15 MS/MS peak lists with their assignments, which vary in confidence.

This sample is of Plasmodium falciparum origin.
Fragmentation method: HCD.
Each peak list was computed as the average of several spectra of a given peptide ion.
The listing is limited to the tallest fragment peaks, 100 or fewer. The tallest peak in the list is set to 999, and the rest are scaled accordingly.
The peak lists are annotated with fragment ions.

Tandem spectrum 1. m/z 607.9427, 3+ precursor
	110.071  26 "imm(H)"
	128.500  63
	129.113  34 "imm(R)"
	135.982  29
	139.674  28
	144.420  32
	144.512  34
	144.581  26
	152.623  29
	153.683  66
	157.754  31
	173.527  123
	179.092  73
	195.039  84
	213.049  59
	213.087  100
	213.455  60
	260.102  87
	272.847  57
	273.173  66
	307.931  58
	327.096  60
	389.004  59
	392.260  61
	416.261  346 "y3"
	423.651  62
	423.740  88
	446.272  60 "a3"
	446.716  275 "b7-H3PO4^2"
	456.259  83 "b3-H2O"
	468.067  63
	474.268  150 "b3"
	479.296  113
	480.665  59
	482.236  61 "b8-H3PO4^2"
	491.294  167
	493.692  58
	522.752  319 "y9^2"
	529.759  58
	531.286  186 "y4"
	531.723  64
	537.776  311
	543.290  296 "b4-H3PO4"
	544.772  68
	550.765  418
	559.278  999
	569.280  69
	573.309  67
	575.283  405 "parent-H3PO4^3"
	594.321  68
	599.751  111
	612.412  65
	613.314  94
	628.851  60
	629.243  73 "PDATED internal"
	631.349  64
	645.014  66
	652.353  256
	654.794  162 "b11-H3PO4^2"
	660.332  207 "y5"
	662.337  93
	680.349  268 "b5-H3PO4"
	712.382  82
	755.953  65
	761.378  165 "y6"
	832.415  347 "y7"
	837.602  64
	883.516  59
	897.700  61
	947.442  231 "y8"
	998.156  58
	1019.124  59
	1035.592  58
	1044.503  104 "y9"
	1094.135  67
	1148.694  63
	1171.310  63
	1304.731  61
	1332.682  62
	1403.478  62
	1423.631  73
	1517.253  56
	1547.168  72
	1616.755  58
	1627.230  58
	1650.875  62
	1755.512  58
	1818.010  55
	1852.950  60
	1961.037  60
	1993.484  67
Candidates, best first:
1. (itraq4)-LSES(ph)HPDATEDLQR, 95%

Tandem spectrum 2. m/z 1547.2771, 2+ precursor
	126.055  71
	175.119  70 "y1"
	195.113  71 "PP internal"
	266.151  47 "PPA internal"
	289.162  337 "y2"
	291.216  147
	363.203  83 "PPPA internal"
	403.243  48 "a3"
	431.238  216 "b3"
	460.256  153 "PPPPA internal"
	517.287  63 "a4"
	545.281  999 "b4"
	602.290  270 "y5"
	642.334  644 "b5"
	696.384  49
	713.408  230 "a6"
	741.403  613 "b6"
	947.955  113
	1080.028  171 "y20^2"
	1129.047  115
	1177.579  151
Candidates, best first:
1. (itraq4)-GTQNPVPPPPAPPLTNNQGENNIPTDNR, 90%

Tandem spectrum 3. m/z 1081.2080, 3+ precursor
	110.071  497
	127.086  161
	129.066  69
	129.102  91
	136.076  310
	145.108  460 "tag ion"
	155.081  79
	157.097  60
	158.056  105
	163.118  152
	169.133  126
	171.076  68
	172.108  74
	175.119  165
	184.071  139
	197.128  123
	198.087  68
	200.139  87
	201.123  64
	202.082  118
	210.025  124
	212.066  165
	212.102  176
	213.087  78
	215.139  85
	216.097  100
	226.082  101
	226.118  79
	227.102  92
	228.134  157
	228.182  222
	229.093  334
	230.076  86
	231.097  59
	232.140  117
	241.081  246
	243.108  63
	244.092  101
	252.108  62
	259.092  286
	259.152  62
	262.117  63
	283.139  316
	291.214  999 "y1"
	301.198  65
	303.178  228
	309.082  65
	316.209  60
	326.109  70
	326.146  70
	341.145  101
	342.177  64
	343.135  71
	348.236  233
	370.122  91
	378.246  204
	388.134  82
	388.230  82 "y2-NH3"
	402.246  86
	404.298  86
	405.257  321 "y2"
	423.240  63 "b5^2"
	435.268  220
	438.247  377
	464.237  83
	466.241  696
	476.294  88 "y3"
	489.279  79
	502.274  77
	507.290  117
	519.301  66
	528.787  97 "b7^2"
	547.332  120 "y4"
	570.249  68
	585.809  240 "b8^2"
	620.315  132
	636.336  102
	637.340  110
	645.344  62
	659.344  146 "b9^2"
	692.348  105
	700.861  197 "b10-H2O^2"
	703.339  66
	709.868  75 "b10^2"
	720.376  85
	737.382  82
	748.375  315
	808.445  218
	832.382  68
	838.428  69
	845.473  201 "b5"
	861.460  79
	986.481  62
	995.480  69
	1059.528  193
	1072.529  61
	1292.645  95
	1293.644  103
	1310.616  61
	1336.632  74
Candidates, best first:
1. (itraq4)-K(itraq4)GEQNPNNFTVAIC(cam)TGGGPGFMEAANK(itraq4), 90%

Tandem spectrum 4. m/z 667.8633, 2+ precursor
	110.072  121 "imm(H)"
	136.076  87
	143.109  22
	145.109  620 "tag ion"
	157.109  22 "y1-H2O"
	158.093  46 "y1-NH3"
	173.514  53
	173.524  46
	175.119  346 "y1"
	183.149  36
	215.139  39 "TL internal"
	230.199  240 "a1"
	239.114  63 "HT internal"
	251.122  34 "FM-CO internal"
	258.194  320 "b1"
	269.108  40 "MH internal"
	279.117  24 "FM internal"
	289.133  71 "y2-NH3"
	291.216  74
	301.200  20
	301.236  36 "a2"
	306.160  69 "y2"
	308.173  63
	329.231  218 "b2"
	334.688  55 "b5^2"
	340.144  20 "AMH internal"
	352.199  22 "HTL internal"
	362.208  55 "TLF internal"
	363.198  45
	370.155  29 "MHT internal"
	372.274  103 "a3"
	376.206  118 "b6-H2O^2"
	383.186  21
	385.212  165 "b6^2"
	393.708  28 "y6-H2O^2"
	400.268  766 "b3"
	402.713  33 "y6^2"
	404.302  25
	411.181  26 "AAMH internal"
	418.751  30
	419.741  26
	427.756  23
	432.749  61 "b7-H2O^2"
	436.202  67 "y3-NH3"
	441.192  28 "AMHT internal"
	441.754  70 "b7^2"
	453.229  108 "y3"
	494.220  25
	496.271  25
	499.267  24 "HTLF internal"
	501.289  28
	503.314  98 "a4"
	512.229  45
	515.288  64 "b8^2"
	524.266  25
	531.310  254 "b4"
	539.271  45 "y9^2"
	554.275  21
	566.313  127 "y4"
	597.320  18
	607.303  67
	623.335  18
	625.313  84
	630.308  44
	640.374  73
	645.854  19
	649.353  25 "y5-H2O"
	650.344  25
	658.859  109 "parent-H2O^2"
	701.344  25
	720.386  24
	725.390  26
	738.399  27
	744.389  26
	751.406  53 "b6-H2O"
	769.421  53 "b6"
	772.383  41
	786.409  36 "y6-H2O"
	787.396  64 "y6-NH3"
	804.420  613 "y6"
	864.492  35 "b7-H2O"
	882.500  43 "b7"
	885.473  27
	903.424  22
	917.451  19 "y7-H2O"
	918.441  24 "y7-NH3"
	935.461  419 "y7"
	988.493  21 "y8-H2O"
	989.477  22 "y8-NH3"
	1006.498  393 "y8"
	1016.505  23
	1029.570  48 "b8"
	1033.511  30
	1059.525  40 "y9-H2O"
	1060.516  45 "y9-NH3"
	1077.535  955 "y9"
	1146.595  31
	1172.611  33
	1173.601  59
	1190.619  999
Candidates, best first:
1. (itraq4)-LAAMHTLFMR, 99%

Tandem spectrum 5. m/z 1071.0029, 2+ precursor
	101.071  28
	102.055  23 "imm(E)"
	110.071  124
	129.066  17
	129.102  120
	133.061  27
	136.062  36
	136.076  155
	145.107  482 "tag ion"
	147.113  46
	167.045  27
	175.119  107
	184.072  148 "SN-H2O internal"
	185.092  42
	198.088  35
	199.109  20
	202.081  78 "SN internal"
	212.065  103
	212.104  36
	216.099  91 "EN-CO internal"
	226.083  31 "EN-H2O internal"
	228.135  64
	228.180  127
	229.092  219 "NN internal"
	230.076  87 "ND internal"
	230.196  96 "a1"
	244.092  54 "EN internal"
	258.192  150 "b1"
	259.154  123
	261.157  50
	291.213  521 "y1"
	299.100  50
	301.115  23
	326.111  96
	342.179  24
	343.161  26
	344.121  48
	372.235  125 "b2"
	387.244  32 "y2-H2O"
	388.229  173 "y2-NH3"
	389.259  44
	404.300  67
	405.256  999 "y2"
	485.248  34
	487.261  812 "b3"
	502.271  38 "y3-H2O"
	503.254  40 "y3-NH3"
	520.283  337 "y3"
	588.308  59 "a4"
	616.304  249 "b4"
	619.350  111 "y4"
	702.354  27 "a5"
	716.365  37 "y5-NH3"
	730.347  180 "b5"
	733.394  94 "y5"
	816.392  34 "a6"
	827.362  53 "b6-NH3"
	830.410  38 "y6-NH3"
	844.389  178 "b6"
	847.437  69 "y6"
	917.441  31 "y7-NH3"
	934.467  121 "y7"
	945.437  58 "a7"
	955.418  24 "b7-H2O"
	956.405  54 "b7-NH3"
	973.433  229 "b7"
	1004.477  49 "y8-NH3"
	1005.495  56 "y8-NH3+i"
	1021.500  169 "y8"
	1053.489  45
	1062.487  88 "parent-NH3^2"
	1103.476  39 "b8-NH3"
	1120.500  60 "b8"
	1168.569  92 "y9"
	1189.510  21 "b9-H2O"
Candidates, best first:
1. (itraq4)-LNDENNEFSSNNVDNK(itraq4), 99%

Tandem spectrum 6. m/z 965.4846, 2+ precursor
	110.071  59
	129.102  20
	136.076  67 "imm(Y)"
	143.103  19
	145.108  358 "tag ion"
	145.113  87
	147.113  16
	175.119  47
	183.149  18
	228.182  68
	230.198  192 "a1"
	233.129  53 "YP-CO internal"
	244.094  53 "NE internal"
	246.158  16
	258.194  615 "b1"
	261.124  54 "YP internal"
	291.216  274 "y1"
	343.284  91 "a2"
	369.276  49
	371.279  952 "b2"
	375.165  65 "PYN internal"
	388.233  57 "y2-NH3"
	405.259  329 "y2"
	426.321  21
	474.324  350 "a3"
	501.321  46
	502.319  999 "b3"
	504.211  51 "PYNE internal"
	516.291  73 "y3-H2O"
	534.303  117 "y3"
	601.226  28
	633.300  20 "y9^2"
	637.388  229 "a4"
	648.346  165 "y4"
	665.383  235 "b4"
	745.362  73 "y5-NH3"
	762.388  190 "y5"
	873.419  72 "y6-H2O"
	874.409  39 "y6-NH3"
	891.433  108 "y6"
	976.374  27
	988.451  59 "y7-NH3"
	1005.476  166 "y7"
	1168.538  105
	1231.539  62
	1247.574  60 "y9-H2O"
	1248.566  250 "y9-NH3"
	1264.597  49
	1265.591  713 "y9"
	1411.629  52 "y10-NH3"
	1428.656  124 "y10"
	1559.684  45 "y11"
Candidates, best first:
1. (itraq4)-LIMYPYNENNENK(itraq4), 99%

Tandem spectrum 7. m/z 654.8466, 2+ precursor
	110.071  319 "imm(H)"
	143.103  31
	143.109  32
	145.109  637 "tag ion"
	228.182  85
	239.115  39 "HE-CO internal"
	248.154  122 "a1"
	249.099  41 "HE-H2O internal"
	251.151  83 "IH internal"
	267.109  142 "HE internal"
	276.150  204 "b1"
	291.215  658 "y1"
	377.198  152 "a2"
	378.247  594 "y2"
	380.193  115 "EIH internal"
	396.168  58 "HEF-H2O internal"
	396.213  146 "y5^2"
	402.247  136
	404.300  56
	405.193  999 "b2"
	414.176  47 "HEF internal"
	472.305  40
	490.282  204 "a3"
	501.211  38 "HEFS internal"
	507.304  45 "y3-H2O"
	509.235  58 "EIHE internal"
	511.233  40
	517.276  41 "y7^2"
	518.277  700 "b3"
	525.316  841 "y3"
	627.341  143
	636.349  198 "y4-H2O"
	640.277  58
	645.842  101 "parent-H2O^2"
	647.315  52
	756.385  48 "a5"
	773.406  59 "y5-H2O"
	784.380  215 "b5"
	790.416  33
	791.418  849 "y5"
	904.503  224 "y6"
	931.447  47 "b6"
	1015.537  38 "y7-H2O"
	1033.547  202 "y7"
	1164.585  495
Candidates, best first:
1. (itraq4)-MEIHEFSK(itraq4), 99%

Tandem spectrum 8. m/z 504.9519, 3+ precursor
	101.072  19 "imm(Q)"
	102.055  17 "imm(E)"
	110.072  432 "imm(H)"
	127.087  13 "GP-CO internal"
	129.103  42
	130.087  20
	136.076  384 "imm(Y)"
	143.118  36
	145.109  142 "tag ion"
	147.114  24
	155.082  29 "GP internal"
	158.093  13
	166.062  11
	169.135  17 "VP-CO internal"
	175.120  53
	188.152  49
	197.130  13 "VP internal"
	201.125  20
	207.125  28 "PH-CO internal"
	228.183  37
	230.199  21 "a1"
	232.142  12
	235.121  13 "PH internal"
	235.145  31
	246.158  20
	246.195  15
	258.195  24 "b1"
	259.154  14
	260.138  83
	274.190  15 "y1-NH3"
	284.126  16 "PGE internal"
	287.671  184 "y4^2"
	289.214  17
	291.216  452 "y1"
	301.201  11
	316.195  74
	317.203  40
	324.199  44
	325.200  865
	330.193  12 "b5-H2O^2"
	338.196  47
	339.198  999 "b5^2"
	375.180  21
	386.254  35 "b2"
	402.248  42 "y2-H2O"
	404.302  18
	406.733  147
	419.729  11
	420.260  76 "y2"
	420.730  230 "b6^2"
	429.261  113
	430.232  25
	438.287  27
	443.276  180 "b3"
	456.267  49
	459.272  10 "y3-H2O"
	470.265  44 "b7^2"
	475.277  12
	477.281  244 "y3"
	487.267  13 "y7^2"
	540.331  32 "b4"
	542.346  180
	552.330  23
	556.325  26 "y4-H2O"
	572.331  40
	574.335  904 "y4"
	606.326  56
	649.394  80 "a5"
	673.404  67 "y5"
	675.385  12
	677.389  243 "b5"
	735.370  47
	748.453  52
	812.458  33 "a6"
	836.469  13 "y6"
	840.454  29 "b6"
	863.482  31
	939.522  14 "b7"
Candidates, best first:
1. (itraq4)-IQGPHYVPGEK(itraq4), 99%

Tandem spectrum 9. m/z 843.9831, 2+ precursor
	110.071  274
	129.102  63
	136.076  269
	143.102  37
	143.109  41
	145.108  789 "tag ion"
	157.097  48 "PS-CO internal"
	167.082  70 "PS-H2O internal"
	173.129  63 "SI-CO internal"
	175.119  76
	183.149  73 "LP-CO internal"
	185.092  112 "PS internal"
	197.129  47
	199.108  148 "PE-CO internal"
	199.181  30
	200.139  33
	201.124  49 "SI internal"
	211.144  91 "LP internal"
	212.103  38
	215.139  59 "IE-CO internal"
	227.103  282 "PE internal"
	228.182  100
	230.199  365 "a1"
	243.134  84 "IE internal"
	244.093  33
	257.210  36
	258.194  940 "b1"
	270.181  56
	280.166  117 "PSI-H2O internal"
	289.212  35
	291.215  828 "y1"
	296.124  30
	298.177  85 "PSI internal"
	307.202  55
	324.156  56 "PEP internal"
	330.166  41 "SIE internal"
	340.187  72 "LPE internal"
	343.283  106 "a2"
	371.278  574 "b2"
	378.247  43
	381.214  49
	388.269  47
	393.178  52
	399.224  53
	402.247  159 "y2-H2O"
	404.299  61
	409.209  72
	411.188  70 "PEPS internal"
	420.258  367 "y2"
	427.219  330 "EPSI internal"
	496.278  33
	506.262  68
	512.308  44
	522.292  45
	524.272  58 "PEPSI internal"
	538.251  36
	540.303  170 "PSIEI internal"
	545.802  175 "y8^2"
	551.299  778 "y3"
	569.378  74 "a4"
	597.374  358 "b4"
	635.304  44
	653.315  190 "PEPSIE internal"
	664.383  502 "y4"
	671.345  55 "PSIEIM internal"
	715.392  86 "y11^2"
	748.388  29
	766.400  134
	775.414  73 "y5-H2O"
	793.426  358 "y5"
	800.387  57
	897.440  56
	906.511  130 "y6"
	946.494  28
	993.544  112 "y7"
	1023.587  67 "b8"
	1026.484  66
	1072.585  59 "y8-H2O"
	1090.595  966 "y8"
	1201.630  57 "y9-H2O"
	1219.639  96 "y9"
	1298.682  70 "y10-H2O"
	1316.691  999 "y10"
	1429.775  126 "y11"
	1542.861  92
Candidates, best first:
1. (itraq4)-LLPEPSIEIMEK(itraq4), 99%

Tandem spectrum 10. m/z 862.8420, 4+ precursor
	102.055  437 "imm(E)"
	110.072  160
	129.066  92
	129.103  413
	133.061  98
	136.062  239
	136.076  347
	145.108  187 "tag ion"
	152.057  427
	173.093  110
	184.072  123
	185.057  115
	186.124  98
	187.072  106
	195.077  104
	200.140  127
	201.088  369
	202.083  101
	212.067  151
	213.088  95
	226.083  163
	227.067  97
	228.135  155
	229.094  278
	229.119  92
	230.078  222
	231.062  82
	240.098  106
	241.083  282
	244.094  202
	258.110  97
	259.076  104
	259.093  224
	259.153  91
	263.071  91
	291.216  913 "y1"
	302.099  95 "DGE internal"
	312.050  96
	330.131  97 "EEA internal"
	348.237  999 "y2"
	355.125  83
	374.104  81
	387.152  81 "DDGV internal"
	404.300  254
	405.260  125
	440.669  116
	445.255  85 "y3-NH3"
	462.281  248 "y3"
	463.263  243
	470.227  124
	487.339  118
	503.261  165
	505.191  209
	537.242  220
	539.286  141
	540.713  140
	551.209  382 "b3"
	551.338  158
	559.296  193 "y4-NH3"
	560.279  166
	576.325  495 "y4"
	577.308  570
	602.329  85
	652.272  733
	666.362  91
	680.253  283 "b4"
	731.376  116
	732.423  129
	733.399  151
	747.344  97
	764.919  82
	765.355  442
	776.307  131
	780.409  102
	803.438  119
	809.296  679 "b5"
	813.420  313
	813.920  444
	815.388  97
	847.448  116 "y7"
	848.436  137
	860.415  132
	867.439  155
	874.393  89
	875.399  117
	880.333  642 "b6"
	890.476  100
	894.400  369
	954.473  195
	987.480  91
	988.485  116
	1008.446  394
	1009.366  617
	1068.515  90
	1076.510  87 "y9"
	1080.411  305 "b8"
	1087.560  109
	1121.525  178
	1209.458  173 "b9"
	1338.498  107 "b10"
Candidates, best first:
1. (itraq4)-MC(cam)DEEAEAEENVEM(ox)DGEEDNDDGVNNGK(itraq4), 99%

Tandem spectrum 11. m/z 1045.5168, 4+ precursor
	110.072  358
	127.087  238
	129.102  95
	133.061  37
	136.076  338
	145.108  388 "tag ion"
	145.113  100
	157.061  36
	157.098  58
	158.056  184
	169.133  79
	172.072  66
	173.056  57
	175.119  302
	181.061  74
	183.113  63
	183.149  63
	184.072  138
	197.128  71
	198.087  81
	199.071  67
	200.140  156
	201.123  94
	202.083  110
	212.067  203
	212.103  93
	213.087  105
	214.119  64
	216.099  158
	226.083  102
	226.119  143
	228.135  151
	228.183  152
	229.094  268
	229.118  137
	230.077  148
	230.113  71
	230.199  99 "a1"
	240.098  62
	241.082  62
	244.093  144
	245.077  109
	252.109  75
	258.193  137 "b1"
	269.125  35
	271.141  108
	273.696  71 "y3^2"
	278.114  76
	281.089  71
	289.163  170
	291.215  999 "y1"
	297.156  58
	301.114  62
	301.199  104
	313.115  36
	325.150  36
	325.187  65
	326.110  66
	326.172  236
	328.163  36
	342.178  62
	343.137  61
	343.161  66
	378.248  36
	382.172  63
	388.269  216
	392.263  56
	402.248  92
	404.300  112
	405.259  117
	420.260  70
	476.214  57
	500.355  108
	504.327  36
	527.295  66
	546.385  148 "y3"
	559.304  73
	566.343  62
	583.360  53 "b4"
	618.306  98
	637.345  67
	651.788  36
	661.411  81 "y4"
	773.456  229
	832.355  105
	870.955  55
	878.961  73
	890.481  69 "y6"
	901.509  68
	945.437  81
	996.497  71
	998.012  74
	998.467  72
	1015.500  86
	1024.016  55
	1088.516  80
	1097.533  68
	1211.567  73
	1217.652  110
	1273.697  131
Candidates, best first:
1. (itraq4)-IPDLVT(ph)DENEK(itraq4)TNVEETQPVENVNNVNDDVRK(itraq4), 40%
2. (itraq4)-IPDLVTDENEK(itraq4)TNVEET(ph)QPVENVNNVNDDVRK(itraq4), 10%
3. (itraq4)-IPDLVTDENEK(itraq4)T(ph)NVEETQPVENVNNVNDDVRK(itraq4), 5%
Same sequence; the site is what is uncertain.

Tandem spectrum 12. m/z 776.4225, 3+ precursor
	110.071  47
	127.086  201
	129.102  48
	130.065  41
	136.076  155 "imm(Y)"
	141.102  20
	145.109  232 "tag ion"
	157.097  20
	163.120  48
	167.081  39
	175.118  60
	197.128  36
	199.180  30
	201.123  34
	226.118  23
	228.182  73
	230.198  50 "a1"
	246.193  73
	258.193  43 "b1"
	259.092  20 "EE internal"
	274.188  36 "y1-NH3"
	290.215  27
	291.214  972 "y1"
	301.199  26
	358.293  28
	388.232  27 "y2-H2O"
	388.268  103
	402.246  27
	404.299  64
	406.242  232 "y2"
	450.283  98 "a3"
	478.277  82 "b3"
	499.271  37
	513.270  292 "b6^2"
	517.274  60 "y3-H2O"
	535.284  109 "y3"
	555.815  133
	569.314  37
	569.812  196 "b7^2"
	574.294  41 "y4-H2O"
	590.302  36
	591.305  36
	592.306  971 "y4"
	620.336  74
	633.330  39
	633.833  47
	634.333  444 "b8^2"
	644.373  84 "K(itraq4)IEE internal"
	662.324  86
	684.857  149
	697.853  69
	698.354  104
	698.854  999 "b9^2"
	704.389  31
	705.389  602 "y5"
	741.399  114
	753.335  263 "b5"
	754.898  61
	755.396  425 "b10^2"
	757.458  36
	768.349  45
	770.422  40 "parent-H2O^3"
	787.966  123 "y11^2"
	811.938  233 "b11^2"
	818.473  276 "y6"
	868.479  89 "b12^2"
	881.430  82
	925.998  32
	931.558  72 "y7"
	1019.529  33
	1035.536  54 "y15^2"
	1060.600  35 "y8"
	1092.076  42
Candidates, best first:
1. (itraq4)-LGYC(cam)DK(itraq4)IEEIIIGEDK(itraq4), 99%

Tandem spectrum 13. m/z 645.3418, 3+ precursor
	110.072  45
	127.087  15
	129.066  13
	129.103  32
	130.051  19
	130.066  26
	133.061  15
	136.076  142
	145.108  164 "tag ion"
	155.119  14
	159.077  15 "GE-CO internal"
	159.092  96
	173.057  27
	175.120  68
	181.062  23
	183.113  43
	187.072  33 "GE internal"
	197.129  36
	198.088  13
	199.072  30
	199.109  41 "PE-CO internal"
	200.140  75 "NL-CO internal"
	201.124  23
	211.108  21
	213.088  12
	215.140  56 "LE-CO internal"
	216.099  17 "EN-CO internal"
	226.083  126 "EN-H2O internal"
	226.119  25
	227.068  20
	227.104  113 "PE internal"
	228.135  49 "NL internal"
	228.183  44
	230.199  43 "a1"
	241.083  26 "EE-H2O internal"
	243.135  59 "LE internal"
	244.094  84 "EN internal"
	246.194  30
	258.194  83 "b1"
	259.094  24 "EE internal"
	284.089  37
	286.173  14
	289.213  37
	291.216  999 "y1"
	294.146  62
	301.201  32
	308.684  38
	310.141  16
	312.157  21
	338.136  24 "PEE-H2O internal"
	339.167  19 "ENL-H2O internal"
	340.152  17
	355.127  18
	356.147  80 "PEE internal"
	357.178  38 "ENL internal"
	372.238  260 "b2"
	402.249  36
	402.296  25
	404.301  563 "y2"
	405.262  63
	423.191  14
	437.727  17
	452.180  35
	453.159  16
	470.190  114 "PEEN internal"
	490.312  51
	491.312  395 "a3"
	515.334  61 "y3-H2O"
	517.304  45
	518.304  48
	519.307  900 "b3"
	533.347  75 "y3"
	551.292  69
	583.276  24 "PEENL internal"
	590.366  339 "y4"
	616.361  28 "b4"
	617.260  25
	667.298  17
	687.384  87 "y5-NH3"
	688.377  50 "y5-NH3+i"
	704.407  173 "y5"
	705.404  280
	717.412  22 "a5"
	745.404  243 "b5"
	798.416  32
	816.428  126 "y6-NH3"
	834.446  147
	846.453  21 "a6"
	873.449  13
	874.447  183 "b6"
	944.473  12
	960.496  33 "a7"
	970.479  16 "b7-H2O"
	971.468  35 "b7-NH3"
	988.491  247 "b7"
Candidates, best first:
1. (itraq4)-LNFPEENLENGEIK(itraq4), 99%

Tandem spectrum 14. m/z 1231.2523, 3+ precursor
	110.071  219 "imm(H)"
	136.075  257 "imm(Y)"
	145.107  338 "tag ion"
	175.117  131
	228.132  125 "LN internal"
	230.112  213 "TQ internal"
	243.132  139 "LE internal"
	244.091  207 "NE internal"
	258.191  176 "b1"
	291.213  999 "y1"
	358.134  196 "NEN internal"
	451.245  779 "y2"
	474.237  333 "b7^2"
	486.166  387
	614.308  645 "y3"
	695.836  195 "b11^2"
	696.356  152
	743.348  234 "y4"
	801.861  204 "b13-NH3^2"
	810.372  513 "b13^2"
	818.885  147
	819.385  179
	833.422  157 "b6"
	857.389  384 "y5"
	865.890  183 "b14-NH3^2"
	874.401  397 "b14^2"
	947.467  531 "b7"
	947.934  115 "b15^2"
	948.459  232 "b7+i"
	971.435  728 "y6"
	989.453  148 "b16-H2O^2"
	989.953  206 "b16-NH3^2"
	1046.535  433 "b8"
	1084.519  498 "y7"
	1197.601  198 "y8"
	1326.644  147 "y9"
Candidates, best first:
1. (itraq4)-IYSTSHNVTNENDQFTQLEELLNNEYC(cam)K(itraq4), 99%

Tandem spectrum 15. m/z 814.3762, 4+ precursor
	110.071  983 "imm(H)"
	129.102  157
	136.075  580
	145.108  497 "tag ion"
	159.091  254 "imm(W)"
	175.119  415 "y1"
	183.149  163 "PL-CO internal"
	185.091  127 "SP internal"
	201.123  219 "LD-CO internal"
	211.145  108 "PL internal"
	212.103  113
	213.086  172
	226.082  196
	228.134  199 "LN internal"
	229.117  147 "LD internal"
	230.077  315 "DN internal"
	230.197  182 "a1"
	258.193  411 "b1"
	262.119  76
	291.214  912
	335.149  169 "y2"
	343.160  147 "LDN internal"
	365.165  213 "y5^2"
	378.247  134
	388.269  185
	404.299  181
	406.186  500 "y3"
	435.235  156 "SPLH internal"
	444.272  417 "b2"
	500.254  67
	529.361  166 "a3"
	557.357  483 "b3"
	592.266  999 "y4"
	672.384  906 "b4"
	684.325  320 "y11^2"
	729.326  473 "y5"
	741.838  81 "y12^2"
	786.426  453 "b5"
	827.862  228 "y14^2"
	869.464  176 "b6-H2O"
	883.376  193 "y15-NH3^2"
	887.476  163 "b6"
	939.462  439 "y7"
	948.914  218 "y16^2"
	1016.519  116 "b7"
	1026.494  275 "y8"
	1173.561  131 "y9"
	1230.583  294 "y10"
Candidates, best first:
1. (itraq4)-LWLDNTENDLNQGDDHGFSPLHWAC(cam)R, 99%